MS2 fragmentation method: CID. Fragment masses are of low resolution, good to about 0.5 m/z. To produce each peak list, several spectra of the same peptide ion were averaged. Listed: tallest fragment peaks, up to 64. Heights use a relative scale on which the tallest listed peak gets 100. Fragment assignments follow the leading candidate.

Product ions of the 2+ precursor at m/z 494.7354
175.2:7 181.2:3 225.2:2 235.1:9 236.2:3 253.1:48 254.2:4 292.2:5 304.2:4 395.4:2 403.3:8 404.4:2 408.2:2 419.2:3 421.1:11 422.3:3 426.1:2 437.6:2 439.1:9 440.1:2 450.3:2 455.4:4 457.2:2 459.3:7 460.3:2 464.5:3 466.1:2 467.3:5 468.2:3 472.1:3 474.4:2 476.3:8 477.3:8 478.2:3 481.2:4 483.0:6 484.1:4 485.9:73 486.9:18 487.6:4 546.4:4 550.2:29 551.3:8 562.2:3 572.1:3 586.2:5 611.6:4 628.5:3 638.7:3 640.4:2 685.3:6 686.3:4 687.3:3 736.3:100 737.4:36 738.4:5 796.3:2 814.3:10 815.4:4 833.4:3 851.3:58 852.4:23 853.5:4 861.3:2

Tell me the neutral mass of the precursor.
Multiplying (m/z − 1.00728) by 2 gives a neutral mass of 987.456 Da.

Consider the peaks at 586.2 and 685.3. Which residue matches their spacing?
The gap amounts to 99.1; the matching residue is valine (V) at residue mass 99.1.

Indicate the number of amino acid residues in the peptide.
A total of 7 residues.

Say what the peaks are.
175.2: y1 +R, 304.2: y2 +E, 403.3: y3 +V, 550.2: y4 +F, 736.3: y5 +W, 851.3: y6 +D, 253.1: b2 +HD, 439.1: b3 +W, 586.2: b4 +F, 685.3: b5 +V, 814.3: b6 +E, 833.4: y6-H2O, 235.1: b2-H2O, 421.1: b3-H2O, 796.3: b6-H2O, 485.9: precursor-H2O(2+), 404.4: y3 iso1, 422.3: b3-H2O iso1, 440.1: b3 iso1, 551.3: y4 iso1, 737.4: y5 iso1, 815.4: b6 iso1, 852.4: y6 iso1

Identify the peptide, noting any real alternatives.
#1 HDWFVER: almost certain, 99%

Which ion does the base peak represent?
That's y5 at m/z 736.3, in other words the last 5 residues (WFVER), charge 1+.

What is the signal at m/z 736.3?
The signal at m/z 736.3 corresponds to y5, namely the last 5 residues (WFVER), charge 1+.